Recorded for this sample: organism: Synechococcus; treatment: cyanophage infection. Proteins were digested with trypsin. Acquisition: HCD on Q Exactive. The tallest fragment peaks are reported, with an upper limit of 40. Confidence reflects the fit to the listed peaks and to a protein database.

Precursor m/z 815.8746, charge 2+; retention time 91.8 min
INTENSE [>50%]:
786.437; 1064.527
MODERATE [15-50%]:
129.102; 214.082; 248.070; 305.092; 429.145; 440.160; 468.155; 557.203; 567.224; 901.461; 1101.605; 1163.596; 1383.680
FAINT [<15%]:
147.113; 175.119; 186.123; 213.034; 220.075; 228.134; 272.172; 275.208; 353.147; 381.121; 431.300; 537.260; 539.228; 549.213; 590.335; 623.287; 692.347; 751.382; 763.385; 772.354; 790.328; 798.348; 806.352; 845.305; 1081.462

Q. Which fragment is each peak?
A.
| m/z | ion |
|---|---|
| 147.113 | y1 |
| 275.208 | y2 |
| 431.300 | y4 |
| 786.437 | y7 |
| 901.461 | y8 |
| 1064.527 | y9 |
| 1163.596 | y10 |
| 1383.680 | y12 |
| 692.347 | y12^2 |
| 772.354 | y13^2 |
| 248.070 | b2 |
| 305.092 | b3 |
| 468.155 | b4 |
| 567.224 | b5 |
| 129.102 | y1-H2O |
| 549.213 | b5-H2O |
| 220.075 | a2 |
| 440.160 | a4 |
| 539.228 | a5 |
| 381.121 | internal C(cam)GY |

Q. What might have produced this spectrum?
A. SC(cam)GYVYDPEEGVKK (confident, 99%)

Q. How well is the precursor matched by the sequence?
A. The theoretical m/z is 815.8745, which gives an error of +0.1 ppm.

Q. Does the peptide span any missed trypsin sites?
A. 1; cleavage was missed after K13.

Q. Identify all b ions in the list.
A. b2, b3, b4 and b5.